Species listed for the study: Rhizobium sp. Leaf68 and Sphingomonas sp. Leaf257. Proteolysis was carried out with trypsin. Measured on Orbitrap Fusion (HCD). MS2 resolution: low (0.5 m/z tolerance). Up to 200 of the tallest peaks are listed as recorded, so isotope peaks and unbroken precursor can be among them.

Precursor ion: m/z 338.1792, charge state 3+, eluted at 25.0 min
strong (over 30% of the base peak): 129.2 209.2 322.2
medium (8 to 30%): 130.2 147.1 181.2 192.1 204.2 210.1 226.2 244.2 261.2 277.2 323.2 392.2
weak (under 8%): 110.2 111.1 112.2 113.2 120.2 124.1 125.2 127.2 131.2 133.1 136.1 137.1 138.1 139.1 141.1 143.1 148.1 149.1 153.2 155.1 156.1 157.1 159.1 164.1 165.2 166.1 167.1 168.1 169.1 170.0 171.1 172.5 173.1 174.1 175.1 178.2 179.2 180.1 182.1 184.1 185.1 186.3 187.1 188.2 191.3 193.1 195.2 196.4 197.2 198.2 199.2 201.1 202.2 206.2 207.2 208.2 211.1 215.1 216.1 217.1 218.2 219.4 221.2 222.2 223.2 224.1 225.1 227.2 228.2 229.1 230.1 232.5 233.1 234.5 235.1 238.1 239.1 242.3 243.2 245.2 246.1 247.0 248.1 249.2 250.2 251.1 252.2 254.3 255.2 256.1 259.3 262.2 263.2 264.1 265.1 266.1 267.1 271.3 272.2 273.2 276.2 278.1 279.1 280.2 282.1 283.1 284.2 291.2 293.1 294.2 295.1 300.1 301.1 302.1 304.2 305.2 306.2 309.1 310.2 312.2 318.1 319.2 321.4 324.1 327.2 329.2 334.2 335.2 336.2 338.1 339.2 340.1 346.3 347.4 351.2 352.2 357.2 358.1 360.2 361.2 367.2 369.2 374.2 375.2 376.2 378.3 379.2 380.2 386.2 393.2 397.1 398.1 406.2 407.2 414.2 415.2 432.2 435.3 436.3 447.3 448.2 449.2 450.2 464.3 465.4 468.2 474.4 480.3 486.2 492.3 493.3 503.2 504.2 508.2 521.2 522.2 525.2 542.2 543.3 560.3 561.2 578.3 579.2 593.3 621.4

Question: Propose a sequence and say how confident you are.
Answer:
1. AHILGEMNK, probability 99%

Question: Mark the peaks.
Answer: 129.2 = y1-H2O, 147.1 = y1, 181.2 = a2, 192.1 = b2-NH3, 209.2 = b2, 243.2 = y2-H2O, 244.2 = y2-NH3, 261.2 = y2, 304.2 = b3-H2O, 322.2 = b3, 392.2 = y3, 393.2 = y3 13C, 435.3 = b4, 436.3 = b4 13C, 492.3 = b5, 493.3 = b5 13C, 578.3 = y5, 579.2 = y5 13C

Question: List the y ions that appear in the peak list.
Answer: y1, y2, y3 and y5.

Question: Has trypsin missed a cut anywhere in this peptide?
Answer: No.

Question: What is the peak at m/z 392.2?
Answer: The peak at m/z 392.2 belongs to y3, i.e. the last 3 residues (MNK), charge 1+.